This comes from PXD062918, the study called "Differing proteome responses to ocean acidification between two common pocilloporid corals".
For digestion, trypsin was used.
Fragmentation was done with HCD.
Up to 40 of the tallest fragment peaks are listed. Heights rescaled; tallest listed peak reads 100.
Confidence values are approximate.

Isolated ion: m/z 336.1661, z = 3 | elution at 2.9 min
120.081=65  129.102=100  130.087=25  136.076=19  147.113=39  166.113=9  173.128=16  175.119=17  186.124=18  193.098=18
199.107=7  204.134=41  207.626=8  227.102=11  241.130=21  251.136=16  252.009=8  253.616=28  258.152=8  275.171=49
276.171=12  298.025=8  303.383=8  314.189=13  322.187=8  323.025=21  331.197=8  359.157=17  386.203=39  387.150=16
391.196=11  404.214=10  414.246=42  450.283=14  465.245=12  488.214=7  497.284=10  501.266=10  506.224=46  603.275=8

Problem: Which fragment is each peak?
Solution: y1 +K (147.113) | y2 +G (204.134) | y3 +A (275.171) | y4 +E (404.214) | y5 +P (501.266) | y5++ (251.136) | b2 +FK (276.171) | b3 +D (391.196) | b4 +D (506.224) | b4++ (253.616) | b5 +P (603.275) | y1-H2O (129.102) | y1-NH3 (130.087) | y2-H2O (186.124) | y4-H2O (386.203) | b4-H2O (488.214) | int. PE-CO (199.107) | int. PE (227.102) | int. KDD (359.157) | imm F (120.081)

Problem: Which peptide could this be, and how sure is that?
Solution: FKDDPEAGK
Match confidence: secure, 99%
Other possibilities: none

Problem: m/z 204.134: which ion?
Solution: The m/z 204.134 peak is y2, meaning the last 2 residues (GK), charge 1+.

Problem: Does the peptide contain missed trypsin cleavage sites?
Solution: 1 in total, after K2.